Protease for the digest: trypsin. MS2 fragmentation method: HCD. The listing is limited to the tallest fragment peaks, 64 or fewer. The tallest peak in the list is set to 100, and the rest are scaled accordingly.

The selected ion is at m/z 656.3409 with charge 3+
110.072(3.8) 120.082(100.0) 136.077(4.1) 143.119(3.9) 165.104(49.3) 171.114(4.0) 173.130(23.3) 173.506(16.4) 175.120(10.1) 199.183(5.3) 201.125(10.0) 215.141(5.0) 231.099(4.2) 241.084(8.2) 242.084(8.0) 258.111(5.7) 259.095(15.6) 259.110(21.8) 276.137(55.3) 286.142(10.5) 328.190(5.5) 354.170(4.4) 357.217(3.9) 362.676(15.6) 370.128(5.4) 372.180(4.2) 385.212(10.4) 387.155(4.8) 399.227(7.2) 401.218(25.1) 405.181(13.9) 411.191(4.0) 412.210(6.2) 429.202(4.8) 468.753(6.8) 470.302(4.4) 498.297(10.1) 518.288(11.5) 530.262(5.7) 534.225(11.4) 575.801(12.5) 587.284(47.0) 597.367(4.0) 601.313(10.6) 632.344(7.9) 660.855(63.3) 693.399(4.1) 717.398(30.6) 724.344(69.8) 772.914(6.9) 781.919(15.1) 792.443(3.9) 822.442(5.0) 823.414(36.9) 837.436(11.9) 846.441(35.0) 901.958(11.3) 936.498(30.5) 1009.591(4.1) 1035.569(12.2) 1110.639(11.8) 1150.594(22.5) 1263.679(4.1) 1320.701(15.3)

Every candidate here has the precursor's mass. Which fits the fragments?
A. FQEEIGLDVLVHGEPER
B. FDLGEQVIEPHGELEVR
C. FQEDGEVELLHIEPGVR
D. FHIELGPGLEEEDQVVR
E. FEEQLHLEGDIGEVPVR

The answer is A. Match counts for b and y ions: 24 for A, 3 for B, 5 for C, 2 for D and 6 for E.

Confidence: very high
Peak labels:
H immonium: 110.072
F immonium: 120.082
internal IG-CO: 143.119
internal IG: 171.114
y1+: 175.120
internal EE-CO: 231.099
internal EE-H2O: 241.084
internal QE: 258.111
internal EE: 259.095
b2-NH3+: 259.110
b2+: 276.137
internal GLD: 286.142
internal LDV: 328.190
internal EEI-H2O: 354.170
y6++: 362.676
internal EEI: 372.180
internal GLDV: 385.212
internal QEE: 387.155
internal IGLD: 399.227
y3+: 401.218
b3+: 405.181
y7++: 412.210
internal EEIG: 429.202
y8++: 468.753
y9++: 518.288
y4+: 530.262
b4+: 534.225
y10++: 575.801
y5+: 587.284
y11++: 632.344
y12++: 660.855
y13++: 717.398
y6+: 724.344
y14-H2O++: 772.914
y14++: 781.919
y7+: 823.414
y15-H2O++: 837.436
y15++: 846.441
y16-NH3++: 901.958
y8+: 936.498
y9+: 1035.569
y10+: 1150.594
y11+: 1263.679
y12+: 1320.701